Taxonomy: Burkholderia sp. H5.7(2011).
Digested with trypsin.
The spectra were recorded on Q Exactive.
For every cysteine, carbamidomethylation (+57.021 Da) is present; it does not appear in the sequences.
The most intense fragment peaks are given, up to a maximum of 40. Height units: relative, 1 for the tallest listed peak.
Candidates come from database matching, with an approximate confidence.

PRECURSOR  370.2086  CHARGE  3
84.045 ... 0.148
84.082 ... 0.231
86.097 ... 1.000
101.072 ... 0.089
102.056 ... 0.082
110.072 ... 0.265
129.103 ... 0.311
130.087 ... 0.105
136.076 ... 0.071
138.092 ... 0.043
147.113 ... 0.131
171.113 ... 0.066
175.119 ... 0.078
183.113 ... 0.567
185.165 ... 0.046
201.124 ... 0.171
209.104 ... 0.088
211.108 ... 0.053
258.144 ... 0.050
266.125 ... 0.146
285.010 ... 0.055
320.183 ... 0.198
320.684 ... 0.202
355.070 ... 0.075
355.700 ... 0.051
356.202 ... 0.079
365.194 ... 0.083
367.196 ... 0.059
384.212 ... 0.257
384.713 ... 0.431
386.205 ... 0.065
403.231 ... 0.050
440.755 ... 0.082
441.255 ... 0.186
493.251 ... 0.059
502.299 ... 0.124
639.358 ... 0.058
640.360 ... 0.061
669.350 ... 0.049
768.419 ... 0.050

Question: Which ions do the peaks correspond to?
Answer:
147.113 y1
138.092 y2²⁺
403.231 y3
502.299 y4
639.358 y5
320.183 y5²⁺
355.700 y6²⁺
384.212 y7²⁺
440.755 y8²⁺
129.103 y1-H2O
130.087 y1-NH3
258.144 y2-NH3
386.205 y3-NH3
211.108 b2-H2O
102.056 a1
201.124 a2
171.113 LG internal
209.104 AH internal
266.125 GAH internal
365.194 HVQ internal
493.251 HVQQ internal
84.045 imm E-H2O
84.082 imm K-NH3
86.097 imm L/I
101.072 imm Q
110.072 imm H

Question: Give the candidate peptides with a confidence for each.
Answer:
1. EVLGAHVQQK, probability 99%

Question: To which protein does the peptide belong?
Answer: Alanine--tRNA ligase (alaS, A0A8I1DNM2, Burkholderia cepacia), residues 576 to 585 (other genes whose proteins hold it: 1).

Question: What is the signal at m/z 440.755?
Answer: For m/z 440.755, the assignment is y8²⁺: the last 8 residues (LGAHVQQK), charge 2+.

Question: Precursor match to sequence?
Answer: We calculate m/z 370.2085, so the error is +0.3 ppm.

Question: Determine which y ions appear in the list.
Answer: y1, y2, y3, y4, y5, y6, y7 and y8.